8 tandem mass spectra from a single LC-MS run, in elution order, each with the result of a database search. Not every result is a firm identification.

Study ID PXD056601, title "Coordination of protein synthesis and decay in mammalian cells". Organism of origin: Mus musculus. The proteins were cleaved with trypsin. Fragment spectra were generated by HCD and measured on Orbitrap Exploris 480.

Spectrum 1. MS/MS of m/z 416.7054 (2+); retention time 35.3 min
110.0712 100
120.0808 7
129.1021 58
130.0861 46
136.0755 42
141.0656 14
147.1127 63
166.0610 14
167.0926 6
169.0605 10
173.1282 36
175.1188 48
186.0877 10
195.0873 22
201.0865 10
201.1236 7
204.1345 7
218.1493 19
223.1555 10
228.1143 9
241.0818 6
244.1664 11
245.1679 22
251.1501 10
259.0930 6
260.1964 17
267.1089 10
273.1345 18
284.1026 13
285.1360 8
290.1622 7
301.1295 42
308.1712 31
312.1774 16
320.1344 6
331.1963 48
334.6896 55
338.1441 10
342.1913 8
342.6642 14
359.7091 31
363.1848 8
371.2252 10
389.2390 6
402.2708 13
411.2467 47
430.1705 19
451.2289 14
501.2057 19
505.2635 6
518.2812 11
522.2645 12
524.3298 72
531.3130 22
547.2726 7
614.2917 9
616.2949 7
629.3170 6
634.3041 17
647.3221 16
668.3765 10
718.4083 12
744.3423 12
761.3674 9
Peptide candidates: {"ANEEELK": "firm"}
Molecular formula: C34H57N9O15
Mass error: -1.4 ppm
Precursor neutral mass: 831.396 Da
Peaks accounted for: y1 = 147.1127; y2 = 260.1964; y3 = 389.2390; y4 = 518.2812; y5 = 647.3221; y6 = 761.3674; b2 = 186.0877; y1-18 = 129.1021; y1-17 = 130.0861; y3-18 = 371.2252; y5-18 = 629.3170; y6-17 = 744.3423; b2-17 = 169.0605
Likely also present: YHEALAK, 2+, precursor 416.22. Ions: y2 = 218.1493; b2 = 301.1295; y4 = 402.2708; b3 = 430.1705; b4 = 501.2057; y5 = 531.3130; b5 = 614.2917; y6 = 668.3765

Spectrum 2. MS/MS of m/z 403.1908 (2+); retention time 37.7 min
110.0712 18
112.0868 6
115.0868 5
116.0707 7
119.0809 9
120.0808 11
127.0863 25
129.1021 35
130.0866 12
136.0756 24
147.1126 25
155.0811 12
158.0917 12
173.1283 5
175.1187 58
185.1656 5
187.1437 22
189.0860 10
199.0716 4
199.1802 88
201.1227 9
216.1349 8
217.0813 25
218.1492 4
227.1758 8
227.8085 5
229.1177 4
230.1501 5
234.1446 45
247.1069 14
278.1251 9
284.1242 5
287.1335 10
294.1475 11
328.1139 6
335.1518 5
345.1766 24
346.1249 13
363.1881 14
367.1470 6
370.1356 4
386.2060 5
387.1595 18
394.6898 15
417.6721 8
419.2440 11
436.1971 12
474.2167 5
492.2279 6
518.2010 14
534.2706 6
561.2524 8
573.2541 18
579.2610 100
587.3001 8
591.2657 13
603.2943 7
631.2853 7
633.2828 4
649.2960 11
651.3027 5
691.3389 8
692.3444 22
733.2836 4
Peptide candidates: {"GPEIDM(+15.99)K": "good"}
Molecular formula: C33H56N8O13S
Mass error: -2.1 ppm
Precursor neutral mass: 804.367 Da
Peaks accounted for: y1 = 147.1126; y2 = 294.1475; y5 = 651.3027; b2 = 155.0811; b3 = 284.1242; y1-18 = 129.1021; y1-17 = 130.0866; y2-64 = 230.1501; y3-64 = 345.1766; y5-64 = 587.3001; a2 = 127.0863

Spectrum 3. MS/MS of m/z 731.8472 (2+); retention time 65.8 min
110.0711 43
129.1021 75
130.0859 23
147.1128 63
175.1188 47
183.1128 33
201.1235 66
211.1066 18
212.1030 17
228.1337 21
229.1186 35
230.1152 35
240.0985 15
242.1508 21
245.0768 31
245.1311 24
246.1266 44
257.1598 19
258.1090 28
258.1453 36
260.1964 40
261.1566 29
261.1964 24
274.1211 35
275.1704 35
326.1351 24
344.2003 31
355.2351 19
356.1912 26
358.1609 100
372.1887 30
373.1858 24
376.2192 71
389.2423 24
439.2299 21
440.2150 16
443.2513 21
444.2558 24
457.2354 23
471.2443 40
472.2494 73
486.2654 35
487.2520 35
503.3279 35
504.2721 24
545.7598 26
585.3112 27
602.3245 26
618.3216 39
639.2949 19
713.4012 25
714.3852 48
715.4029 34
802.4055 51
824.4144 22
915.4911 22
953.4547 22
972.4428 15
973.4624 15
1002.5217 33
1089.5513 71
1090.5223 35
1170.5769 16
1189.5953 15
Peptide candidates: {"C(+57.02)LVHEAFTETQK": "good"}
Molecular formula: C63H99N17O21S
Mass error: -8.4 ppm
Precursor neutral mass: 1461.680 Da
Peaks accounted for: y1 = 147.1128; y2 = 275.1704; y3 = 376.2192; y7 = 824.4144; y8 = 953.4547; y9 = 1090.5223; y9(2+) = 545.7598; y10 = 1189.5953; b2 = 274.1211; b3 = 373.1858; b5 = 639.2949; y1-18 = 129.1021; y1-17 = 130.0859; y2-18 = 257.1598; y2-17 = 258.1453; y4-18 = 487.2520; a2 = 246.1266; imm H = 110.0711

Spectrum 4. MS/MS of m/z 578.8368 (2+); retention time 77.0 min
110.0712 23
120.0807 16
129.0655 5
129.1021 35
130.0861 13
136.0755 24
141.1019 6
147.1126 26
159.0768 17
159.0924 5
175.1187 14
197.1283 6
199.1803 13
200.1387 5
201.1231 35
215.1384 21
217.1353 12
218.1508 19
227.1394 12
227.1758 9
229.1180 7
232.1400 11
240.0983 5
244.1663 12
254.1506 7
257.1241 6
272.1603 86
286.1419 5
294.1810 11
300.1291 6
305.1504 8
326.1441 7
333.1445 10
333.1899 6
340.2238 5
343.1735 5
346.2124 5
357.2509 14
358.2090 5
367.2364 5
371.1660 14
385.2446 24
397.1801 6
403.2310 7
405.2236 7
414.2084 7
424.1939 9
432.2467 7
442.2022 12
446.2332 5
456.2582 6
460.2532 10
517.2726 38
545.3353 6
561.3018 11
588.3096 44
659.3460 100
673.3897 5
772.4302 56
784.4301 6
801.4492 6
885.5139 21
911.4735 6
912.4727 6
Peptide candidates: {"TGLLIAAGGGGAAK": "firm"}
Molecular formula: C50H89N15O16
Mass error: -1.8 ppm
Precursor neutral mass: 1155.659 Da
Peaks accounted for: y1 = 147.1126; y2 = 218.1508; y4 = 346.2124; y5 = 403.2310; y6 = 460.2532; y7 = 517.2726; y8 = 588.3096; y9 = 659.3460; y10 = 772.4302; y11 = 885.5139; b2 = 159.0768; b3 = 272.1603; b4 = 385.2446; y1-18 = 129.1021; y1-17 = 130.0861; y2-18 = 200.1387; y2-17 = 201.1231; y8-17(2+) = 286.1419; b3-18 = 254.1506; b4-18 = 367.2364; a3 = 244.1663; a4 = 357.2509; int AG = 129.0655; int LL-28 = 199.1803; int LL = 227.1758; int AAGG = 257.1241

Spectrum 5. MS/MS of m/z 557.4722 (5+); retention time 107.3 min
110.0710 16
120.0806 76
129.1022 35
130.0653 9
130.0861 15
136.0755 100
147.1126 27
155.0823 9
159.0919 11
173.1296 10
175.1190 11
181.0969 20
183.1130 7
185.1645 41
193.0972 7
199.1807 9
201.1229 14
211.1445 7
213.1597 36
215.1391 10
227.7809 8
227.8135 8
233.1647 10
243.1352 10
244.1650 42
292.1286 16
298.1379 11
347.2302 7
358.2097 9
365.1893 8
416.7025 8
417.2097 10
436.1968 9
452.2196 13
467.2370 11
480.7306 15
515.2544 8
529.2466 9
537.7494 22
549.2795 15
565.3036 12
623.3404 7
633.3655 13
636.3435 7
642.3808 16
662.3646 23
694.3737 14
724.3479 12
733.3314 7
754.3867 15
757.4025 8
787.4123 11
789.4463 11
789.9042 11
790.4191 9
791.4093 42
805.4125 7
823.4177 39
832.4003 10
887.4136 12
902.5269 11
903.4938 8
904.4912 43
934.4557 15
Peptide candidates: {"EHHLSEVQNMASEEKLEQVLSSMK": "good"}
Molecular formula: C116H191N33O42S2
Mass error: -0.7 ppm
Precursor neutral mass: 2782.325 Da
Peaks accounted for: y1 = 147.1126; y3 = 365.1893; y4 = 452.2196; y5 = 565.3036; y13(2+) = 754.3867; y14(2+) = 789.9042; b6 = 733.3314; b7 = 832.4003; b7(2+) = 416.7025; b8(2+) = 480.7306; b9(2+) = 537.7494; y1-18 = 129.1022; y1-17 = 130.0861; b9-17(2+) = 529.2466; imm H = 110.0710

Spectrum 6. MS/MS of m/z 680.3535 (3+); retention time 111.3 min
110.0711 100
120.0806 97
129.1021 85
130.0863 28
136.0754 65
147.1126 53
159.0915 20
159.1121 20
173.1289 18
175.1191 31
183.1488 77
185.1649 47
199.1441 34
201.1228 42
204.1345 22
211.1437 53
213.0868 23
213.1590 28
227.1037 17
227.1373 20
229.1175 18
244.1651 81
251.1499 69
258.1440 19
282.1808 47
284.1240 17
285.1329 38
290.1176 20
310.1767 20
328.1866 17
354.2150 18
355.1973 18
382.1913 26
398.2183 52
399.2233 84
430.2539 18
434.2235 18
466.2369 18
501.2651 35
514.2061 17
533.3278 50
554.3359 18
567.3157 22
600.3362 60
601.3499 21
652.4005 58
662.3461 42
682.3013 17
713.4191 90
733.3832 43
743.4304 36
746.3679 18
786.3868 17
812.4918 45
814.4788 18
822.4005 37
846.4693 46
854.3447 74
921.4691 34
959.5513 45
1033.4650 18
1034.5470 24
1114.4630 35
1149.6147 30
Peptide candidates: {"DPAPETADGPYLVIVEQPK": "good"}
Molecular formula: C92H143N21O31
Mass error: +6.3 ppm
Precursor neutral mass: 2038.039 Da
Peaks accounted for: y1 = 147.1126; y2 = 244.1651; y4 = 501.2651; y5 = 600.3362; y6 = 713.4191; y7 = 812.4918; b2 = 213.0868; b3 = 284.1240; b7 = 682.3013; b9 = 854.3447; b11 = 1114.4630; y1-18 = 129.1021; y1-17 = 130.0863; y2-17 = 227.1373; y3-18 = 354.2150; y3-17 = 355.1973; imm Y = 136.0754

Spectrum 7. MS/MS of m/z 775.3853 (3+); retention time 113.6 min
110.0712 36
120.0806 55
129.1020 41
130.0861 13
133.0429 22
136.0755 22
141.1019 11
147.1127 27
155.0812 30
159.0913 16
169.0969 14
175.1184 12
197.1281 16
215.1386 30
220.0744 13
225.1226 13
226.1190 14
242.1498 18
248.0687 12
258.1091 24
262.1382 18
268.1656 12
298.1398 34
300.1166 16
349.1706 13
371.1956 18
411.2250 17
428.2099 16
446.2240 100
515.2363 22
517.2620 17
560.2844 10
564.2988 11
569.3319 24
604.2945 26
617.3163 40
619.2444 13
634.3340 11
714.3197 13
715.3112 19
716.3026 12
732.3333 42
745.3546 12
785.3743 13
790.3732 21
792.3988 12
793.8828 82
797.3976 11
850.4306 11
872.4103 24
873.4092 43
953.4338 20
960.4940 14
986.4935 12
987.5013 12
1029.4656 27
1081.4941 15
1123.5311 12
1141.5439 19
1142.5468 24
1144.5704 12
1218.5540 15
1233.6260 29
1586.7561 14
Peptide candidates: {"EASFSELVLDPGTSVIDTC(+57.02)RK": "tentative"}
Precursor neutral mass: 2323.134 Da
Peaks accounted for: y1 = 147.1127; y6 = 792.3988; y11 = 1233.6260; y11(2+) = 617.3163; y1-18 = 129.1020; y1-17 = 130.0861; y8-18 = 960.4940; imm F = 120.0806; imm C(cam) = 133.0429

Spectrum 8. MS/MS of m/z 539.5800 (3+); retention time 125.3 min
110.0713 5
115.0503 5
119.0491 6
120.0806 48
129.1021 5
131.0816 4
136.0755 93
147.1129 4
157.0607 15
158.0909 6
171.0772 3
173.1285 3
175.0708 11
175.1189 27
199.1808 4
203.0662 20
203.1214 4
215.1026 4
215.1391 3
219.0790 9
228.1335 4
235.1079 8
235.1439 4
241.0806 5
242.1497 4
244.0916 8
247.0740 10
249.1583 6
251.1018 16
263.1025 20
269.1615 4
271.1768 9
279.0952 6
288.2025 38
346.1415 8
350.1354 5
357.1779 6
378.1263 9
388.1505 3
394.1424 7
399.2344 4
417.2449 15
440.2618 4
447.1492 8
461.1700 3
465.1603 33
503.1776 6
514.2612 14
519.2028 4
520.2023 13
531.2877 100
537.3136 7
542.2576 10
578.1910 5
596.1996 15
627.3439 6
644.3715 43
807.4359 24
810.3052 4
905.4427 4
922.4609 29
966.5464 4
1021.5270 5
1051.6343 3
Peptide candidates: {"SDFDMVDYLNELR": "firm"}
Molecular formula: C70H105N17O25S
Mass error: -0.4 ppm
Precursor neutral mass: 1615.718 Da
Peaks accounted for: y1 = 175.1189; y2 = 288.2025; y3 = 417.2449; y4 = 531.2877; y5 = 644.3715; y6 = 807.4359; y7 = 922.4609; y8 = 1021.5270; b2 = 203.0662; b3 = 350.1354; b4 = 465.1603; b5 = 596.1996; y1-17 = 158.0909; y2-17 = 271.1768; y3-18 = 399.2344; y4-17 = 514.2612; y5-17 = 627.3439; y7-17 = 905.4427; b4-18 = 447.1492; b5-18 = 578.1910; a2 = 175.0708; int VD = 215.1026; int DM-28 = 219.0790; int LN = 228.1335; int DF-28 = 235.1079; int NE = 244.0916; int DM = 247.0740; int DY-28 = 251.1018; int DF = 263.1025; int DY = 279.0952; int DMV = 346.1415; int LNE = 357.1779; int DFD = 378.1263; int FDM = 394.1424; int DMVD = 461.1700; imm F = 120.0806; imm Y = 136.0755